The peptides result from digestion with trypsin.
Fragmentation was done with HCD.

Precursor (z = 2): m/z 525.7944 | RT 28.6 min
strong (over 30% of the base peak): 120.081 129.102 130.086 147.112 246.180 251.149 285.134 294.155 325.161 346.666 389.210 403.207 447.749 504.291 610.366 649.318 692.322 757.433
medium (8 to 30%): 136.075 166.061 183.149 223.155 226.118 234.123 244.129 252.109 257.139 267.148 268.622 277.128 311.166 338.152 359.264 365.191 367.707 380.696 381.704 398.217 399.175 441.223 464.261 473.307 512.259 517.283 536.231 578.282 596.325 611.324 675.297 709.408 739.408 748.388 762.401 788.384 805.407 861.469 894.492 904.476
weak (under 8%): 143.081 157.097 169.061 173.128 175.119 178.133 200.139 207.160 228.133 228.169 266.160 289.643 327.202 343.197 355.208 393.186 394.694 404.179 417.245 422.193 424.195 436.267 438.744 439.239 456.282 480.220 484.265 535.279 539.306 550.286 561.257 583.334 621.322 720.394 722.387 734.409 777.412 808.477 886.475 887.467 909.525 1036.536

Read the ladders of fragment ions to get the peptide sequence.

Neutral precursor mass: 1049.574 Da, from m/z 525.7944 at charge 2+.

y series read C-terminus first; origin at water plus a proton (19.018):
y1 147.112: +128.094 = K
y2 246.180: +99.068 = V
y3 359.264: +113.084 = L/I
y4 473.307: +114.043 = N
y5 610.366: +137.059 = H
y6 757.433: +147.067 = F
y7 894.492: +137.059 = H
Beyond the last y ion, up to the whole peptide (MH+): 156.09 = possibly R, or G + V (order not shown)

Beginning at a proton (1.007), read the b ions from the N-terminus:
b 157.097: +156.090 = possibly R, or G + V (order not shown)
b 294.155: +137.058 = H
b 441.223: +147.068 = F
b 578.282: +137.059 = H
b 692.322: +114.040 = N
b 805.407: +113.085 = L/I
b 904.476: +99.069 = V
Going from the last b ion to the whole peptide (MH+ minus water): 128.09 = K

Partial sequence: (156.090 Da)HFHNLVK. Read L as L or I.

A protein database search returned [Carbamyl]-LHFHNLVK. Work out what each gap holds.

Gap 156.090 -> [Carbamyl]-L (156.090)
The peptide's calculated mass is 1049.577 Da.

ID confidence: 0.99
Assigned peaks:
| m/z | ion |
|---|---|
| 120.081 | imm(F) |
| 129.102 | a1 |
| 130.086 | y1-NH3 |
| 147.112 | y1 |
| 157.097 | b1 |
| 200.139 | int NL-CO |
| 228.133 | int NL |
| 228.169 | y2-H2O |
| 246.180 | y2 |
| 252.109 | int HN |
| 257.139 | int HF-CO |
| 266.160 | a2 |
| 285.134 | int HF |
| 289.643 | b4++ |
| 294.155 | b2 |
| 327.202 | int NLV |
| 338.152 | b5-NH3++ |
| 346.666 | b5++ |
| 359.264 | y3 |
| 365.191 | int HNL |
| 394.694 | b6-NH3++ |
| 399.175 | int FHN |
| 403.207 | b6++ |
| 422.193 | int HFH |
| 439.239 | y7-NH3++ |
| 441.223 | b3 |
| 447.749 | y7++ |
| 456.282 | y4-NH3 |
| 464.261 | int HNLV |
| 473.307 | y4 |
| 512.259 | int FHNL |
| 517.283 | precursor-NH3++ |
| 536.231 | int HFHN |
| 550.286 | a4 |
| 578.282 | b4 |
| 610.366 | y5 |
| 675.297 | b5-NH3 |
| 692.322 | b5 |
| 757.433 | y6 |
| 777.412 | a6 |
| 788.384 | b6-NH3 |
| 805.407 | b6 |
| 894.492 | y7 |
| 904.476 | b7 |